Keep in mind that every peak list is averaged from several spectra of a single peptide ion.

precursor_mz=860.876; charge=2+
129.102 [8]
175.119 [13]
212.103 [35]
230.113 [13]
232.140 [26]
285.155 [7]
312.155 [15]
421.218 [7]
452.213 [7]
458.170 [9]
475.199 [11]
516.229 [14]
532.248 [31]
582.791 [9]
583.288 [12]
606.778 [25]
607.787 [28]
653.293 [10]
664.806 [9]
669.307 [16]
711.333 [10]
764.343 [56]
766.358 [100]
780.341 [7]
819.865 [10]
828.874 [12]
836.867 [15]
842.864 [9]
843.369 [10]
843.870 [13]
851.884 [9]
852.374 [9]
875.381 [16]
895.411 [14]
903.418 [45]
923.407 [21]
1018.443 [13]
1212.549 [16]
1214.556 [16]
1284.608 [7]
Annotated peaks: y8 = 766.358, y9 = 903.418, b3-H2O = 212.103, y6 = 532.248, y2 = 232.140, y7 = 669.307, y10 = 1018.443, b3 = 230.113, y1 = 175.119, b5 = 475.199, b5-NH3 = 458.170, y9^2+ = 452.213
Peptide matches: {"GTAMNPV[+31.9898]DHPHGGGEGR": "99%"}
Modifications: dioxidation on V7; Elemental formula: C68H105N25O26S; Share of listed intensity explained: 45%; Bonds covered: 9 of 16; Protein: Large ribosomal subunit protein uL2 (rplB, P60422); Position in protein: 222-238

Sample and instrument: The sample comes from Escherichia coli. These are HCD spectra.